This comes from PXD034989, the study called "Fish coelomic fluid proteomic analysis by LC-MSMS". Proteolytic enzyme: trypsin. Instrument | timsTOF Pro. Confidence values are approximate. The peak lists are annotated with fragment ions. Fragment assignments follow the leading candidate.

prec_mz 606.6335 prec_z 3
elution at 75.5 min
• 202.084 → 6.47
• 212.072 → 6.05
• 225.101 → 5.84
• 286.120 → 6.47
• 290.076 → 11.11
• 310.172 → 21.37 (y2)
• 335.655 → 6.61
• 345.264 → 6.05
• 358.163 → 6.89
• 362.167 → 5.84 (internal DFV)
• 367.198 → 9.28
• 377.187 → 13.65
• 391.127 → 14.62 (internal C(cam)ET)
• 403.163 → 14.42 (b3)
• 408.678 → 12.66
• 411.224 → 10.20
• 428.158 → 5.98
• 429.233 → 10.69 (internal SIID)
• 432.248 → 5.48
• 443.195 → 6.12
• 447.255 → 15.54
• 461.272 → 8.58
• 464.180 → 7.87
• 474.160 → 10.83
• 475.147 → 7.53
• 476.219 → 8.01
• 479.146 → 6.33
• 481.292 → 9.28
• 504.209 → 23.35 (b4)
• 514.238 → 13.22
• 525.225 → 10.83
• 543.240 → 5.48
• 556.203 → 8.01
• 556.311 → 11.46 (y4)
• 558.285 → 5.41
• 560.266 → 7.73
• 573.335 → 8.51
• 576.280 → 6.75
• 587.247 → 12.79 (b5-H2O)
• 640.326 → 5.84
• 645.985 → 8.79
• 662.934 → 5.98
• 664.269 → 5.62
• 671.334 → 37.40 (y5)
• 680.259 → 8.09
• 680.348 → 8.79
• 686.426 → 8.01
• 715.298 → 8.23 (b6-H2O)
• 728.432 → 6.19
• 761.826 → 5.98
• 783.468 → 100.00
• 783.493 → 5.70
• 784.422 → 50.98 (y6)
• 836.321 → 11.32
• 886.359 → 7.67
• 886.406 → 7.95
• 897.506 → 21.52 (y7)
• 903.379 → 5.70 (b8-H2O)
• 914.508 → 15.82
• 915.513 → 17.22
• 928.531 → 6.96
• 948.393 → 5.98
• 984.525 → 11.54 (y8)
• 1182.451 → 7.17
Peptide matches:
1. IC(cam)ETTQTSIIDFVYK | 0.99
Mods: carbamidomethylation on C2
Monoisotopic mass: 1816.8917 Da
Precursor mass error: -7.2 ppm
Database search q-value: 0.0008
Order not shown by the fragments: I1-E3, T5-T7, F12-V13, Y14-K15